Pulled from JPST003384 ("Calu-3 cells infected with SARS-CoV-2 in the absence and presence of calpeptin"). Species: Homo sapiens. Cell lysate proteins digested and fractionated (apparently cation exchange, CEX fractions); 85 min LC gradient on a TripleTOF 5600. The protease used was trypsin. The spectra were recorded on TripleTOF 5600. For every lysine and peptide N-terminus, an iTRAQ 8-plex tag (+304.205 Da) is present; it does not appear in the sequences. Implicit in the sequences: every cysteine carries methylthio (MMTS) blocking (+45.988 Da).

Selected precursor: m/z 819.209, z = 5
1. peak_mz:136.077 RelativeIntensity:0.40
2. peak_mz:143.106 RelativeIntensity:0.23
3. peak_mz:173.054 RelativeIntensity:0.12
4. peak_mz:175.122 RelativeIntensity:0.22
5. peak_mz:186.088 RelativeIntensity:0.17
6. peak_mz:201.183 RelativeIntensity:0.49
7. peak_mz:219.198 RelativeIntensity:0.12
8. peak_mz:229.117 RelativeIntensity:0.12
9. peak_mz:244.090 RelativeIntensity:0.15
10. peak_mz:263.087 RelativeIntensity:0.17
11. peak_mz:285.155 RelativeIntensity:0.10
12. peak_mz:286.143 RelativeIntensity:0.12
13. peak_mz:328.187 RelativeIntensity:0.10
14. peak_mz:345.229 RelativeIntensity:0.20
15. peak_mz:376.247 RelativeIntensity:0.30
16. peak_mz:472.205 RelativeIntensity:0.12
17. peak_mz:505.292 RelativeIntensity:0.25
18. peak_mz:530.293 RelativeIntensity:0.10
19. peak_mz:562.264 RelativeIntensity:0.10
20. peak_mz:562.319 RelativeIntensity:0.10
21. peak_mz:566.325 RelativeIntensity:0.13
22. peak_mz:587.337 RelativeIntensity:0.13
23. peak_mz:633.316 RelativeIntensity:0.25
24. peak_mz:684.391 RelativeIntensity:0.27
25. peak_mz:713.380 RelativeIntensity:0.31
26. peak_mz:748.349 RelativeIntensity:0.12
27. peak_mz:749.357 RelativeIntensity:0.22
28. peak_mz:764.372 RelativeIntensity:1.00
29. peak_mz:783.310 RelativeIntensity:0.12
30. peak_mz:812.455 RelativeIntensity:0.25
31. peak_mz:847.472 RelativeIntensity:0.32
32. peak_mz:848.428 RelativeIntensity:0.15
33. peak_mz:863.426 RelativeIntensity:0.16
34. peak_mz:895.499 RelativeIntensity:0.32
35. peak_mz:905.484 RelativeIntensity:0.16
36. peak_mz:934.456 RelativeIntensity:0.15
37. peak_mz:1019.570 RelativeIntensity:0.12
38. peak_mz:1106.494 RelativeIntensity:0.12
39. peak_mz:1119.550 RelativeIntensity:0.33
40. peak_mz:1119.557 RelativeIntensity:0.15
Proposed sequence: AEGSDVANAVLDGADCIMLSGETAKGDYPLEAVR (90%)
Mods: only the fixed ones
Elemental formula: C159[13C]14H283N45[15N]2O60S3
Calculated monoisotopic mass: 4091.0111 Da
Matched intensity: 56%
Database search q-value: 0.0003
Protein: Pyruvate kinase PKM (PKM, P14618)
Protein positions: 343-376
Precursor neutral mass: 4091.009 Da
Order taken from the database: S4-D5, A7-A9, V10-S20, G21-E22, T23-D27, P29-E31, A32-V33
Annotation: imm. Y (136.077), int DG (173.054), y(1)+ (175.122), int AN (186.088), int LD (229.117), int DGA (244.090), int CI (263.087), int VAN (285.155), int VLD (328.187), y(3)+ (345.229), b(1)+ (376.247), b(2)+ (505.292), b(3)+ (562.319), y(6)+ (684.391), b(5)+ (764.372), y(12)++ (812.455), y(7)+ (847.472), b(6)+ (863.426), y(14)++ (905.484), b(9)+ (1119.557)